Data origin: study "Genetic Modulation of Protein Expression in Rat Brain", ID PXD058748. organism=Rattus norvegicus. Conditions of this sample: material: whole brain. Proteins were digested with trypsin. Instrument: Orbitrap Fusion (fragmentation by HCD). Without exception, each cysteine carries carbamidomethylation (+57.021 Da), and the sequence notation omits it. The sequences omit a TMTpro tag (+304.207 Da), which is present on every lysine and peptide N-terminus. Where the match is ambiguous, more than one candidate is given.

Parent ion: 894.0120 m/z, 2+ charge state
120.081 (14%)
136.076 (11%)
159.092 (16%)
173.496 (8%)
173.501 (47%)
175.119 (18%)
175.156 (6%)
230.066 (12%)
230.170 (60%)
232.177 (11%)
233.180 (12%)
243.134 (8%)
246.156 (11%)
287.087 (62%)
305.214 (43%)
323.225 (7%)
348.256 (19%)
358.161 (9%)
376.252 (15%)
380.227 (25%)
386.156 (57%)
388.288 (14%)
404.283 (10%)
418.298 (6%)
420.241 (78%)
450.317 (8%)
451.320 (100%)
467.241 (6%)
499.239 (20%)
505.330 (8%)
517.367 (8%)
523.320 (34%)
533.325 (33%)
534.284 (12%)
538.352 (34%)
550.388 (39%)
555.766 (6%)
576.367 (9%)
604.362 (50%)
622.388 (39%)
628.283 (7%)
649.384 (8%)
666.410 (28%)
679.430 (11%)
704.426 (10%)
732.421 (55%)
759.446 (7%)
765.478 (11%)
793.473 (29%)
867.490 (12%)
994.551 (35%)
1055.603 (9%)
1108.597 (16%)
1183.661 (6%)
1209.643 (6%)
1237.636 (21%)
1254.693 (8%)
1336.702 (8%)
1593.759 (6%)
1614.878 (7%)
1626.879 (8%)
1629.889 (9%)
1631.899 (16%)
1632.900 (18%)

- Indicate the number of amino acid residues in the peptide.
  10 residues.

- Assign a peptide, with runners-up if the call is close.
  * DLAQYVNEVK (99%)

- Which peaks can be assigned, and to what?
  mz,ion
451.320,y1
420.241,b1
732.421,b4
604.362,b3
305.214,intact tag
550.388,y2
994.551,b6
533.325,b2
793.473,y4
1237.636,b8
1108.597,b7
679.430,y3
136.076,imm. Y
704.426,a4
576.367,a3
1055.603,y6
505.330,a2
1254.693,y8
1336.702,b9
1183.661,y7
1209.643,a8

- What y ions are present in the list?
  y1, y2, y3, y4, y6, y7 and y8.

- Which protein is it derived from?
  Vav guanine nucleotide exchange factor 3 (Vav3, F1LWB1), residues 363 to 372; the same sequence is also encoded elsewhere (other genes: 1).

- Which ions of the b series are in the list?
  b1, b2, b3, b4, b6, b7, b8 and b9.